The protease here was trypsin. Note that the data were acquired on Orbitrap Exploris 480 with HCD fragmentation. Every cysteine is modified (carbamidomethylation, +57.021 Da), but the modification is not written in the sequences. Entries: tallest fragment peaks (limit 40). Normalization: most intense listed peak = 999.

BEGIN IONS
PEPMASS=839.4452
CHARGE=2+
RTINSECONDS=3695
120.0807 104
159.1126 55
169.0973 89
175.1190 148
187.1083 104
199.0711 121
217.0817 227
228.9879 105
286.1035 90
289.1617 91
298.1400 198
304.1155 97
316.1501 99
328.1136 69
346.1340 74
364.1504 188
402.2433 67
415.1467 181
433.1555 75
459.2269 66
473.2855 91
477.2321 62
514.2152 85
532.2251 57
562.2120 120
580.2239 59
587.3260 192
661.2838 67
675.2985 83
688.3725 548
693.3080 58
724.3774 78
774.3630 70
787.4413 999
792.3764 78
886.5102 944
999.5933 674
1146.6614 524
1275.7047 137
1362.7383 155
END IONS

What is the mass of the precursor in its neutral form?
By the relation M = (m/z − 1.00728) × 2, M is 1676.876 Da.

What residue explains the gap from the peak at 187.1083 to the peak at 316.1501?
The difference is 129.0418, which corresponds to glutamate (E), residue mass 129.0426.

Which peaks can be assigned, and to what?
175.1190 → y1+
289.1617 → y2+
402.2433 → y3+
473.2855 → y4+
587.3260 → y5+
688.3725 → y6+
787.4413 → y7+
886.5102 → y8+
999.5933 → y9+
1146.6614 → y10+
1275.7047 → y11+
1362.7383 → y12+
187.1083 → b2+
316.1501 → b3+
532.2251 → b5+
792.3764 → b7+
169.0973 → b2-H2O+
298.1400 → b3-H2O+
514.2152 → b5-H2O+
661.2838 → b6-H2O+
774.3630 → b7-H2O+
159.1126 → a2+
199.0711 → internal SE-H2O
217.0817 → internal SE
286.1035 → internal SES-H2O
304.1155 → internal SES
364.1504 → internal SEF
433.1555 → internal SESE
477.2321 → internal SEFL
120.0807 → immonium F

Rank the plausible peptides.
VSESEFLVVTNAINR
ID confidence: 99%
Alternatives: nothing close

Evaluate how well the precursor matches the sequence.
Expected m/z 839.4440; deviation +1.5 ppm.